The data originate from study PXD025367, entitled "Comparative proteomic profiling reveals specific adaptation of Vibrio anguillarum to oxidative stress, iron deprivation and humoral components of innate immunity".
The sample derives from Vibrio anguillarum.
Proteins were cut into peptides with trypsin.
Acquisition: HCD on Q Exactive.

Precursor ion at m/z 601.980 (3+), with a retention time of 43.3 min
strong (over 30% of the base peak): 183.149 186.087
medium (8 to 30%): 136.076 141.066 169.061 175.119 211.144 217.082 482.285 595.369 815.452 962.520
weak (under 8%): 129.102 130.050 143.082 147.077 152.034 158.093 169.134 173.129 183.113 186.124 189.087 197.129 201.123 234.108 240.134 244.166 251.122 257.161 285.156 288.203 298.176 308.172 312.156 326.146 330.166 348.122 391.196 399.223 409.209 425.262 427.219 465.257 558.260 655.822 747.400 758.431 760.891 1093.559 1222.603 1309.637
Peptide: ANVPLSEMFGYIGHLR - high
Modifications: none
Molecular formula: C82H126N22O22S
Explained intensity: 85%
Backbone bonds with an ion: 13 of 15
From protein: Elongation factor G (fusA, A0A191W5W9)
Location: 642-657
Taxon: Vibrio anguillarum
Neutral mass: 1802.918 Da
Residues whose order the peaks leave open: A1-N2, P4-L5
Fragment annotation: y1 175.119 | y2 288.203 | y3 425.262 | y4 482.285 | y5 595.369 | y6 758.431 | y7 815.452 | y8 962.520 | y9 1093.559 | y10 1222.603 | y11 1309.637 | b2 186.087 | b3 285.156 | y4-NH3 465.257 | b2-NH3 169.061 | a2 158.093 | a3 257.161 | int VP-CO 169.134 | int LS-CO 173.129 | int LS-H2O 183.113 | int PL-CO 183.149 | int SE-CO 189.087 | int VP 197.129 | int LS 201.123 | int PL 211.144 | int SE 217.082 | int PLS 298.176 | int IGH 308.172 | int LSE-H2O 312.156 | int LSE 330.166 | int SEM 348.122 | int GYIG 391.196 | int PLSE 427.219 | int PLSEM 558.260 | imm(Y) 136.076